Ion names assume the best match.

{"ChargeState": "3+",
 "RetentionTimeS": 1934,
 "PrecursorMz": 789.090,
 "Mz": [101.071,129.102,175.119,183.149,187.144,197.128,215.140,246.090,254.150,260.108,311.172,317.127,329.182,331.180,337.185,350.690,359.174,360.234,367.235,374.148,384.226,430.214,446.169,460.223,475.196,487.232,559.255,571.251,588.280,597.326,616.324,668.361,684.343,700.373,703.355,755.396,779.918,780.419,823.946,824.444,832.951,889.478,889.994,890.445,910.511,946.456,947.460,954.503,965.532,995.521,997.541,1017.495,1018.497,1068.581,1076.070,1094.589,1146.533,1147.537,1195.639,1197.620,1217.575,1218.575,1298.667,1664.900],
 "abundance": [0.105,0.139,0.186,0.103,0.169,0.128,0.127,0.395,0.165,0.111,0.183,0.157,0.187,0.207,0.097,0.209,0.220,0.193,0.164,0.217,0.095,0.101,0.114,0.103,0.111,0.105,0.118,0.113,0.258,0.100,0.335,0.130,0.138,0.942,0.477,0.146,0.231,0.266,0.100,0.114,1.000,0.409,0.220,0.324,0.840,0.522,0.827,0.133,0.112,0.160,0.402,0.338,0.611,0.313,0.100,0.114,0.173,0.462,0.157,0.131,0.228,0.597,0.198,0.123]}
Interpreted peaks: {"832.95": "y(17)++", "700.37": "y(7)", "910.51": "y(9)", "997.54": "y(10)", "1068.58": "y(11)", "588.28": "b(5)", "374.15": "int. NMQ", "350.69": "y(7)++", "1298.67": "y(13)", "360.23": "y(3)", "329.18": "b(3)", "175.12": "y(1)", "311.17": "b(3)-H2O", "187.14": "a(2)", "254.15": "int. PGV", "367.24": "int. IPGV", "684.34": "b(6)-NH3", "954.50": "b(9)", "1197.62": "y(12)", "197.13": "b(2)-H2O", "215.14": "b(2)", "1664.90": "y(17)", "824.44": "y(17)-NH3++", "571.25": "b(5)-NH3", "260.11": "int. MQ", "475.20": "int. TNMQ", "101.07": "imm(Q)", "487.23": "int. NMQI", "460.22": "b(4)", "1076.07": "y(21)++", "597.33": "int. PGVITE", "823.95": "y(17)-H2O++"}
Assignment: ITNMQIPGVITEASPIPGADGKR
Assignment confidence: 0.99
PTMs: none
Cleavages seen: 14 of 22
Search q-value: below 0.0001
Protein: HlyD family efflux transporter periplasmic adaptor subunit (Amuc_0694, B2UPZ6)
Protein positions: 343-365
Precursor neutral mass: 2364.248 Da
Probably co-isolated: ACAIAEAGWSPMNVR (2+, m/z 788.37): b(3) 246.09, b(4) 359.17, b(5) 430.21, b(6) 559.26, y(5) 616.32, y(6) 703.36, y(8) 946.46, y(9) 1017.50, y(10) 1146.53, y(11) 1217.58

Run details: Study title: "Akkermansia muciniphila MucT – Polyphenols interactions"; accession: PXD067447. The sample under study is from Akkermansia muciniphila ATCC BAA-835. Conditions of this sample: strain: MucT (ATCC BAA-835); material: cells; medium: basal medium; treatment: vehicle control; time: 12 h. For digestion, trypsin was used. Instrument: Orbitrap Exploris 480, HCD.